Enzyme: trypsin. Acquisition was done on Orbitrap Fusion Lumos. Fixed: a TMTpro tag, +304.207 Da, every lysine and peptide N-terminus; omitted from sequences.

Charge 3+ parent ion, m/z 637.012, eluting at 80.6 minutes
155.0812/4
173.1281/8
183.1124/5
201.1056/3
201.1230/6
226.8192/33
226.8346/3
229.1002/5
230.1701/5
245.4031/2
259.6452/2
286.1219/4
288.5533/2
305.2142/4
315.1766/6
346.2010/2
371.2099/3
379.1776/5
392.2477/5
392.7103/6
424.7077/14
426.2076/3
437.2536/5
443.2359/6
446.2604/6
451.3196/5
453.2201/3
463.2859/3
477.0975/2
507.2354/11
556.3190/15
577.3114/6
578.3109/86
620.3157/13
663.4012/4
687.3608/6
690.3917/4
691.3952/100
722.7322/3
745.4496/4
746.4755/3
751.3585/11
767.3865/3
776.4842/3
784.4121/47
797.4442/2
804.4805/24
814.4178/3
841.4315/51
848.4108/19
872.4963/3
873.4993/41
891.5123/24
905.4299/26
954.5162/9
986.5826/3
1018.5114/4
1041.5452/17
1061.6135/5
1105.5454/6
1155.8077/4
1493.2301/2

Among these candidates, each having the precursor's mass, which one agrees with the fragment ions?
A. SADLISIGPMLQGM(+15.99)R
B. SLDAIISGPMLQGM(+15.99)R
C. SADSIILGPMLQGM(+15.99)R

Select A (SADLISIGPMLQGM(+15.99)R). b and y ions matched: 17 for A, 13 for B and 14 for C.

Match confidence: 99%
Ions assigned:
y3	379.1776
y4	507.2354
y5	620.3157
y6	751.3585
y7	848.4108
y7 2+	424.7077
y8	905.4299
y8 2+	453.2201
y9	1018.5114
y10	1105.5454
b1	392.2477
b2	463.2859
b3	578.3109
b4	691.3952
b5	804.4805
b6	891.5123
b8	1061.6135
y3-CH4SO	315.1766
y4-CH4SO	443.2359
y5-CH4SO	556.3190
y6-CH4SO	687.3608
y7-CH4SO	784.4121
y7-CH4SO 2+	392.7103
y8-CH4SO	841.4315
y9-CH4SO	954.5162
y10-CH4SO	1041.5452
b6-H2O	873.4993
b7-H2O	986.5826
a4	663.4012
a5	776.4842
internal GP	155.0812
internal IS-CO	173.1281
internal IS-H2O	183.1124
internal PM-CO	201.1056
internal IS	201.1230
internal PM	229.1002
internal GPM	286.1219
whole tag	305.2142